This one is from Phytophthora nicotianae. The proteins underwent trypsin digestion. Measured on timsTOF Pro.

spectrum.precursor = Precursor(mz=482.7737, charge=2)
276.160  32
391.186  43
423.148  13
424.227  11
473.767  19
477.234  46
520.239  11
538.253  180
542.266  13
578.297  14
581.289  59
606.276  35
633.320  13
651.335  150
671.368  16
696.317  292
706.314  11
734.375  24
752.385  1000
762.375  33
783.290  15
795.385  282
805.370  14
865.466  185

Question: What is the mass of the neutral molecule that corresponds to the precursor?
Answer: 963.533 Da, which is the difference m/z − 1.00728 multiplied by 2.

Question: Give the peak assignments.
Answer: 276.160 y2+ | 391.186 y3+ | 538.253 y4+ | 651.335 y5+ | 752.385 y6+ | 865.466 y7+ | 520.239 y4-H2O+ | 633.320 y5-H2O+ | 734.375 y6-H2O+ | 424.227 y7-H2O++ | 671.368 b6-H2O+ | 473.767 precursor-H2O++ | 477.234 int. TLFD

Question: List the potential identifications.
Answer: VITLFDEK
Chance of being right: 0.99
Could also be: -

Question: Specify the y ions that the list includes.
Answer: y2, y3, y4, y5, y6 and y7.

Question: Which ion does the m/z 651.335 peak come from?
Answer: At m/z 651.335: y5+, corresponding to the last 5 residues (LFDEK), charge 1+.

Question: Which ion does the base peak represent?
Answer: The peak at m/z 752.385 is the ion y6+, which here means the last 6 residues (TLFDEK), charge 1+.

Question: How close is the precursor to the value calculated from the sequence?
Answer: From the calculated m/z, 482.7711, an error of +5.3 ppm follows.